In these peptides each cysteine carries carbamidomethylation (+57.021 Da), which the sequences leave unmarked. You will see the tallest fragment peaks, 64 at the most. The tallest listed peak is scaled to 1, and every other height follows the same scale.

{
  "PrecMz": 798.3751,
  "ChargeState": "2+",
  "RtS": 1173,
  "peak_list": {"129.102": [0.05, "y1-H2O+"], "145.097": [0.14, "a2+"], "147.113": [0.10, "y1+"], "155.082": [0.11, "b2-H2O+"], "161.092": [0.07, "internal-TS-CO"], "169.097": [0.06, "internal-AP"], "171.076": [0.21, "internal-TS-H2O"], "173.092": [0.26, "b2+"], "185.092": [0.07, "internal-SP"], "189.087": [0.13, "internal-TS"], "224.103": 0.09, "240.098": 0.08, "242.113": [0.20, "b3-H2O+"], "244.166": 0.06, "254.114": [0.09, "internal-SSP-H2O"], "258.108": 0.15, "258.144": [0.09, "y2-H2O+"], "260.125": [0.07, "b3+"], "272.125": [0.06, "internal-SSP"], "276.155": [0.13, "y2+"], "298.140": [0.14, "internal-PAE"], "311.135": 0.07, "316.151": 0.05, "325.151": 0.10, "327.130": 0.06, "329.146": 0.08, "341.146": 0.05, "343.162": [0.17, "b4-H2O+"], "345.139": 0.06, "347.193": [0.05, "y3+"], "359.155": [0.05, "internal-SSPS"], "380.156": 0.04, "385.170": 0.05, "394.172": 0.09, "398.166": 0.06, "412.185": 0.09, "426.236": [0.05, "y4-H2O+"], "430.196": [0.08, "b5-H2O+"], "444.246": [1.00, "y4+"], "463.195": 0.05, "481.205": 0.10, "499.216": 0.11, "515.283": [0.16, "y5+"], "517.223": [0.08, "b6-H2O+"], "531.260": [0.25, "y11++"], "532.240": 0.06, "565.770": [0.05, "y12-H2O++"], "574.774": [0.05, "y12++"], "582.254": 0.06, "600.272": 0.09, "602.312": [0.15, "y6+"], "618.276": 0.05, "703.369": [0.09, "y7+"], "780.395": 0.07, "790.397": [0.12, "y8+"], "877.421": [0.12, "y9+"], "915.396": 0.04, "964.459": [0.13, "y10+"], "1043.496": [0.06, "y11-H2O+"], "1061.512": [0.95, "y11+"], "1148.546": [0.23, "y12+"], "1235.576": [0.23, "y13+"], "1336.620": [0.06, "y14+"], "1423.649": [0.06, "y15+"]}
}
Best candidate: ATSTSSPSSSTSAPAEK
P(correct): 99%
Formula: C63H106N18O30
Calculated monoisotopic mass: 1594.7322 Da
Precursor error: +2.1 ppm
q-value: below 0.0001
Species: Caenorhabditis elegans

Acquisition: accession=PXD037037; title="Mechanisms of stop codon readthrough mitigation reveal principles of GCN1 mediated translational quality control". The study's record names Caenorhabditis elegans and Homo sapiens. Digestion enzyme: trypsin. Spectra were recorded on Q Exactive HF using HCD fragmentation.